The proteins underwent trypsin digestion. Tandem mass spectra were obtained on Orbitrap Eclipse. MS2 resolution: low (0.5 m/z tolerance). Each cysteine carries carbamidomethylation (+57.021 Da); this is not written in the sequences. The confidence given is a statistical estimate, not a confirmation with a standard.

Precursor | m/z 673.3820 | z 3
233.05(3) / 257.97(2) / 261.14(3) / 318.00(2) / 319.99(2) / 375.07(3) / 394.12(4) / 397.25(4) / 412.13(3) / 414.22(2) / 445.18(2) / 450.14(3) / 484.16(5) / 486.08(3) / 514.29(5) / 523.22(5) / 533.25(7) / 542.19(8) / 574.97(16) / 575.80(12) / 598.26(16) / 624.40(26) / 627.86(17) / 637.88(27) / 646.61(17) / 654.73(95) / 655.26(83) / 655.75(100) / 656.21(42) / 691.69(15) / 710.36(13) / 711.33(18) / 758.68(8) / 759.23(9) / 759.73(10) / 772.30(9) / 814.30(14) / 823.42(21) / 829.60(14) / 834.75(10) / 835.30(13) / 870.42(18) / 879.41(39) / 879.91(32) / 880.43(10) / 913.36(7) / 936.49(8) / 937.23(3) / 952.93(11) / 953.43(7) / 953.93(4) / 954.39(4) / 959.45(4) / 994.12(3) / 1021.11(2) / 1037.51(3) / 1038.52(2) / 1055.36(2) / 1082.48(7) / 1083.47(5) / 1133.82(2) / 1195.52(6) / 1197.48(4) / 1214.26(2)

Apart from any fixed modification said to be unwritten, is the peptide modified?
The answer is no.

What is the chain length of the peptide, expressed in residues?
17 residues in total.

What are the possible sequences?
IFNELSHLQIIILSSYK
Match probability: 0.99

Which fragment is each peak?
  654.73 b(11)++
  879.41 y(15)++
  823.42 y(7)+
  870.42 y(15)-H2O++
  711.33 b(12)++
  598.26 b(10)++
  710.36 y(6)+
  952.93 y(16)++
  759.23 b(13)-H2O++
  1082.48 b(9)+
  1195.52 b(10)+
  484.16 y(4)+
  1083.47 b(9)+ M+1
  397.25 y(3)+
  261.14 b(2)+
  375.07 b(3)+

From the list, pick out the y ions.
y3, y4, y6, y7, y15 and y16.